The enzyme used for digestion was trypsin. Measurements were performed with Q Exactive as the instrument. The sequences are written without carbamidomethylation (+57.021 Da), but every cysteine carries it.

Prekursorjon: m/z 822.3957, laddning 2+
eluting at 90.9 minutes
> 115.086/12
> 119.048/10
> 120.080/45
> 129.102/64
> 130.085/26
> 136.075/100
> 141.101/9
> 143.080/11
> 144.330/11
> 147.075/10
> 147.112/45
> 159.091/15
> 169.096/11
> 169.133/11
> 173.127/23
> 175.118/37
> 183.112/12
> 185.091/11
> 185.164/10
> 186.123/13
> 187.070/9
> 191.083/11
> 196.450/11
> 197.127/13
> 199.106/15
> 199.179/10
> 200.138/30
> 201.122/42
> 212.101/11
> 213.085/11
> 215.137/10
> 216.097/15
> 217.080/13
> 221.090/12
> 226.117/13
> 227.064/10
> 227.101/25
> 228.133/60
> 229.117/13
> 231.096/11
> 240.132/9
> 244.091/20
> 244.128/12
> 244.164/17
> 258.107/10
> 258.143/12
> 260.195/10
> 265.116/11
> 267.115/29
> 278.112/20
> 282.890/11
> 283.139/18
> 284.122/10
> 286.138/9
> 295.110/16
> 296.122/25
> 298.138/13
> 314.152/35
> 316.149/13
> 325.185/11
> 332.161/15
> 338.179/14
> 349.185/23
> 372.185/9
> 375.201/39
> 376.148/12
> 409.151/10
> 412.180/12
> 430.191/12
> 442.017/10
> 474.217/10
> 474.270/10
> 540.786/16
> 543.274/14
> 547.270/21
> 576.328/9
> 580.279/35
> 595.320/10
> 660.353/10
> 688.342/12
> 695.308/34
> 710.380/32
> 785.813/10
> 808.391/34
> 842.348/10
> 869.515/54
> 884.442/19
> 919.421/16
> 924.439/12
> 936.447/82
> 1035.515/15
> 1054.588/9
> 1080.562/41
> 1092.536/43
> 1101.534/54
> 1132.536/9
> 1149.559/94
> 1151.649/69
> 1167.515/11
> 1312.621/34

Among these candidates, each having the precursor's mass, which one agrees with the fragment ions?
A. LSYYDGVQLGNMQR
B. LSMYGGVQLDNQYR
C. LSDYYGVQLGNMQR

B, that is, LSMYGGVQLDNQYR. Ion matches (b and y): 2 for A, 12 for B and 3 for C.

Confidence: 0.99
Peak assignments: 136.075: Imm-Y; 173.127: a2; 175.118: y1; 183.112: b2-H2O; 201.122: b2; 278.112: int YGG; 314.152: b3-H2O; 332.161: b3; 338.179: y2; 409.151: int MYGG; 580.279: y4; 695.308: y5; 808.391: y6; 919.421: y7-NH3; 936.447: y7; 1035.515: y8; 1092.536: y9; 1132.536: y10-NH3; 1149.559: y10; 1312.621: y11